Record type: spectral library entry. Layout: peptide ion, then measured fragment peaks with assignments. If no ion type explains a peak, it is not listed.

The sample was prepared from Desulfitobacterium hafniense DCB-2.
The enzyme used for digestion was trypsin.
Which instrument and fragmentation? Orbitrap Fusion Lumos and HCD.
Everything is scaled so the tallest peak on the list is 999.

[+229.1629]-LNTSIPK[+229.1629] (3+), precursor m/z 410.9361
230.173 382 cleaved tag
237.171 274 y2++
315.264 115 a1
343.259 339 b1
359.254 13 y1-NH3
376.281 637 y1
429.308 45 a2
455.324 10 y2-H2O
457.303 345 b2
473.335 999 y2
530.357 160 a3
540.342 129 b3-H2O
558.352 300 b3
617.390 169 a4
627.375 257 b4-H2O
645.385 266 b4
Estimated probability: 98%